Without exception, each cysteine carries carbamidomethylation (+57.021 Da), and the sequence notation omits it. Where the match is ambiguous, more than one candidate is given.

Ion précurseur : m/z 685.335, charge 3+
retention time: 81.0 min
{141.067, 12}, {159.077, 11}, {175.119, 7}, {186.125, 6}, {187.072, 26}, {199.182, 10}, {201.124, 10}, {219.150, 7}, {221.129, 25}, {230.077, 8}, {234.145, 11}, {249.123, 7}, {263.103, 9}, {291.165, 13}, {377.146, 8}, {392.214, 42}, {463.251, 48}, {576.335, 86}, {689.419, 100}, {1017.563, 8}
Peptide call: ADGSTEEVTFDNVIIATGSK
Certainty: fairly high
Monoisotopic mass: 2052.9851 Da | Order not shown by the fragments: A1-D2, G3-F10, D11-V13, S19-K20
What each peak is: 234.145 y2, 291.165 y3, 392.214 y4, 463.251 y5, 576.335 y6, 689.419 y7, 1017.563 y10, 187.072 b2, 159.077 a2, 201.124 int(VT), 221.129 int(TF-28), 230.077 int(DN), 249.123 int(TF), 263.103 int(FD), 377.146 int(FDN)

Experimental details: Organism of origin: Microbacterium sp. Conditions of this sample: strain: HG3. Cleaved with trypsin. Mass spectrometer used: Q Exactive HF.